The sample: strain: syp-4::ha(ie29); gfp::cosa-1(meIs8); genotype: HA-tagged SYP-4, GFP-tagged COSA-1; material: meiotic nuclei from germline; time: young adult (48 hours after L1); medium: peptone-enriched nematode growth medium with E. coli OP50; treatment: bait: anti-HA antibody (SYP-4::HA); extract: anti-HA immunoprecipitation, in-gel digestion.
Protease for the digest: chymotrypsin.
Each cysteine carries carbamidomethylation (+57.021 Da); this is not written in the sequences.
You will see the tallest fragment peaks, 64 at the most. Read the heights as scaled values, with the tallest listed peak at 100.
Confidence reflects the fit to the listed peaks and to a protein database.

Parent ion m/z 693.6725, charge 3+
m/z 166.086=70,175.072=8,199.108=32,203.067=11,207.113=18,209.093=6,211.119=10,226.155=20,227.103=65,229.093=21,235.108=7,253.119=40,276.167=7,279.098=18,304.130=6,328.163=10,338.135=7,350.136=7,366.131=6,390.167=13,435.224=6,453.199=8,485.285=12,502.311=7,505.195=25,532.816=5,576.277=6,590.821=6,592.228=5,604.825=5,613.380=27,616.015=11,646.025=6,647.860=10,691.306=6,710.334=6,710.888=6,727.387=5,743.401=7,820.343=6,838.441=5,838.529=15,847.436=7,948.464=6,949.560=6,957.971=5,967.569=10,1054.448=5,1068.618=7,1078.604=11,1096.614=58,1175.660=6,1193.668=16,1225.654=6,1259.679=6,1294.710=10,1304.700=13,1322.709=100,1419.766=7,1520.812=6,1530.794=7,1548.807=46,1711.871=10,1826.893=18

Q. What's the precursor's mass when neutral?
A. 2077.996 Da, which is the difference m/z − 1.00728 multiplied by 3.

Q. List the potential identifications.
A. ARKEKPKEEPEPEYDSF - 0.99

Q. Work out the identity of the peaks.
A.
b11: 1322.709
y1: 166.086
internal EP: 227.103
b9: 1096.614
b13: 1548.807
y2: 253.119
internal EP-CO: 199.108
b5: 613.380
internal PEYD: 505.195
internal KP: 226.155
b15: 1826.893
internal YD: 279.098
b10: 1193.668
b7: 838.529
b11-H2O: 1304.700
internal PEY: 390.167
b4: 485.285
internal DS: 203.067
b9-H2O: 1078.604
b8: 967.569
a11: 1294.710
b14: 1711.871
b2-NH3: 211.119
internal EPEP: 453.199
internal DS-CO: 175.072
a9: 1068.618
b13-H2O: 1530.794
y2-H2O: 235.108
b12: 1419.766
y3-H2O: 350.136
b14-H2O++: 847.436
internal EP-H2O: 209.093
b10-H2O: 1175.660
a13: 1520.812
b8-H2O: 949.560
internal YDS: 366.131
b16-H2O++: 948.464
internal PKEEPE: 710.334
internal PEYDS: 592.228

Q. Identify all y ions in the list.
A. y1 and y2.

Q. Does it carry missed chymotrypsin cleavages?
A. missed=1; after Y14.